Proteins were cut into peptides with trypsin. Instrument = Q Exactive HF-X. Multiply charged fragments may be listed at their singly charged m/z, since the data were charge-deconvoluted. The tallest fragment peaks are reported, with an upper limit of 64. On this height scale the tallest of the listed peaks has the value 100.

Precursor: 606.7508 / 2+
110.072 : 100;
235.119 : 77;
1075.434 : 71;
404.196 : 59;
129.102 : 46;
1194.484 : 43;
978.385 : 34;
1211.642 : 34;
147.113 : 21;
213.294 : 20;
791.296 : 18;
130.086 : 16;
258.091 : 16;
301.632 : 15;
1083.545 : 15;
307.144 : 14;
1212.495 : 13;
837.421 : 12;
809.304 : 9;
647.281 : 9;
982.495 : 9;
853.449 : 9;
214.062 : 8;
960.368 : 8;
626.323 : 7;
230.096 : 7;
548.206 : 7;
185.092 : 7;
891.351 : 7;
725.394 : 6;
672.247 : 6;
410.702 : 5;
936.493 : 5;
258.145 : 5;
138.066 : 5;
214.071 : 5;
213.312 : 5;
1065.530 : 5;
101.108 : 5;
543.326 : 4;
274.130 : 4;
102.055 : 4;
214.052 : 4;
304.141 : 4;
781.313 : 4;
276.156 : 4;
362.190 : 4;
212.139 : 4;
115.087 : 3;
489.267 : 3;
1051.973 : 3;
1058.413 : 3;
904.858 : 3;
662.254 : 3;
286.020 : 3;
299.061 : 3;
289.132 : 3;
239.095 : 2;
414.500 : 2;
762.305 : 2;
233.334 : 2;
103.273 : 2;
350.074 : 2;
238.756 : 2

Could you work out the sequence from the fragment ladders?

Precursor record: m/z 606.7508 | charge 2+ | neutral mass 1211.487 Da.

y series, C-terminal residue first, counted from water plus a proton (19.018):
y1 147.113: +128.095 = K
y2 307.144: +160.031 = C(+57.02)
y3 404.196: +97.052 = P
y5 647.281: +243.085 = a mass that would fit D + Q, or E + N, or G + W
y6 762.305: +115.024 = D
y7 891.351: +129.046 = E
y8 978.385: +87.034 = S
y9 1075.434: +97.049 = P
Difference between MH+ and the last y ion: 137.06 = H

Take a proton (1.007) as the start and read the b series from the N-terminus:
b2 235.119: +234.112 = a mass that would fit A + Y, or F + S, or H + P
b(n) 809.304: +574.185 = a gap, not read here
What is left from the last b ion to MH+ less water: 385.18 = a gap, not read here

Combined: HPSED[243.085 Da]PC(+57.02)K. These steps give only the mass of each gap.

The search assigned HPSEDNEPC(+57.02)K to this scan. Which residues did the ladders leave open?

243.085: NE, 243.086 by calculation
Calculated mass 1211.488 Da; observed 1211.487 Da.

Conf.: 0.99
Peak assignments:
110.07 immonium H
235.12 b2+
1075.43 y9+
404.20 y3+
129.10 y1-H2O+
978.39 y8+
147.11 y1+
791.30 b7-H2O+
130.09 y1-NH3+
258.09 internal PC(+57.02)
307.14 y2+
1212.50 precursor+
809.30 b7+
647.28 y5+
960.37 y8-H2O+
230.10 internal PC(+57.02)-CO
548.21 b5-H2O+
185.09 internal PS
891.35 y7+
672.25 internal PSEDNE
101.11 immonium K
102.06 immonium E
304.14 b3-H2O+
781.31 a7+
1058.41 y9-NH3+
662.25 b6-H2O+
289.13 y2-H2O+
762.31 y6+